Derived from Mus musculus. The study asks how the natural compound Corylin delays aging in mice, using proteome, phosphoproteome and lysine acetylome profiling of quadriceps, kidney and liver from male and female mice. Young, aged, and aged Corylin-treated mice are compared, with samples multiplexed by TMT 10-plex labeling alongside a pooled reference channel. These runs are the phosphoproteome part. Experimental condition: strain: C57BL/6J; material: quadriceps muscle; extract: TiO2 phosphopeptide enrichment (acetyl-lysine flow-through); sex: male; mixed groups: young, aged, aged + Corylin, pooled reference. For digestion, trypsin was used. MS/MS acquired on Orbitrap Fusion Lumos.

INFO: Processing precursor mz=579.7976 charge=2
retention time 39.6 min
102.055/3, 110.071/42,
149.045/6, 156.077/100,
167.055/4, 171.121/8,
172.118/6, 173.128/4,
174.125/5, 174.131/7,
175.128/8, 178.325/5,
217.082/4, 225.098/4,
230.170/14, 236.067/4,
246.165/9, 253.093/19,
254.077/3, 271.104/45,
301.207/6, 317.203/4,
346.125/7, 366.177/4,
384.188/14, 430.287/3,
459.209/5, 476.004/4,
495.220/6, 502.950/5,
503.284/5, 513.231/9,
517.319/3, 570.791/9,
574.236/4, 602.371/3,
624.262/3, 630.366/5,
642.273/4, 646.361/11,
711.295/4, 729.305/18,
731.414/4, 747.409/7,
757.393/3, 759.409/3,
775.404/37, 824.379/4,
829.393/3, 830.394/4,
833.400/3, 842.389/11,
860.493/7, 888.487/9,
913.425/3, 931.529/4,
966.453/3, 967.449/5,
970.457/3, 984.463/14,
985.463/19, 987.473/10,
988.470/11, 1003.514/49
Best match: (tmt)-SISEEIDH, 75%
Observed mass: 1157.581 Da
Assigned peaks:
156.077  y1
1003.514  b7
271.104  y2
110.071  imm H
775.404  b5
253.093  y2-18
729.305  y6
230.170  cleaved tag
384.188  y3
842.389  y7
646.361  b4
888.487  b6
513.231  y4
570.791  prec-18^2
860.493  a6
346.125  internal SEE
747.409  a5
495.220  y4-18
459.209  internal ISEE
642.273  y5
711.295  y6-18
317.203  b1
366.177  y3-18
217.082  internal SE
824.379  y7-18
517.319  b3
624.262  y5-18
757.393  b5-18
102.055  imm E
430.287  b2